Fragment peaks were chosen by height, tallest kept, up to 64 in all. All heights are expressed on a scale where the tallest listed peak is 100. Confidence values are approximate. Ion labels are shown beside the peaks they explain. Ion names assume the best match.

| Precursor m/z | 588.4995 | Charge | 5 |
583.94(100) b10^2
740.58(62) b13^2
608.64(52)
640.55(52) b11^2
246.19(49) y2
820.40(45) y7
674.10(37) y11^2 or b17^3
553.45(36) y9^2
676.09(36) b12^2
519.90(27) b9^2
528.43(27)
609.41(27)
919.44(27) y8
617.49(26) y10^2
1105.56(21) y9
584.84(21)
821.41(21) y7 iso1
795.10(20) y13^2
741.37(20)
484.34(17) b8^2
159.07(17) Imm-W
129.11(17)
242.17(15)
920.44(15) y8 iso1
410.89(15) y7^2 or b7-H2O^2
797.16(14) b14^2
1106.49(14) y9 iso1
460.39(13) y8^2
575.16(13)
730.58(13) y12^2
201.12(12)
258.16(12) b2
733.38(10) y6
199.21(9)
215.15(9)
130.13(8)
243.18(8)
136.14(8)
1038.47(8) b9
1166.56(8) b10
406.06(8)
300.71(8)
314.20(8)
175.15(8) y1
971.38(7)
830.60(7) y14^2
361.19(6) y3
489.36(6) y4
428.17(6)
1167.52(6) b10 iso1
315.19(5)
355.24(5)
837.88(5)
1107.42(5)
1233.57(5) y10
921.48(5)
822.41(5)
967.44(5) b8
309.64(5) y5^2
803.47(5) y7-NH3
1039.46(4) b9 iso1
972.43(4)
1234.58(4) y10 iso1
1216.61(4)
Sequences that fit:
#1 KESVAHWEAQIAEIIQWVSDEKDAR, almost certain
PTMs: none; Precursor error: -0.3 ppm; Share of listed intensity explained: 71%; Protein match: Serine/threonine-protein kinase MRCK beta (Cdc42bpb, Q7TT50); Taxon: Mus musculus; Order taken from the database: K1-E2, S3-E8

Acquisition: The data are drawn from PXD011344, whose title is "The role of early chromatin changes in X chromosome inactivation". Source species: Mus musculus. Experimental condition: strain: TX1072 female embryonic stem cell line or derived clone; material: embryonic stem cell nuclear extract; extract: anti-FLAG immunoprecipitation, on-bead digest. The proteins underwent trypsin digestion. The fragmentation method was HCD, and the measurements were made on Orbitrap Fusion. Low-resolution MS/MS; allow 0.5 m/z on fragment masses.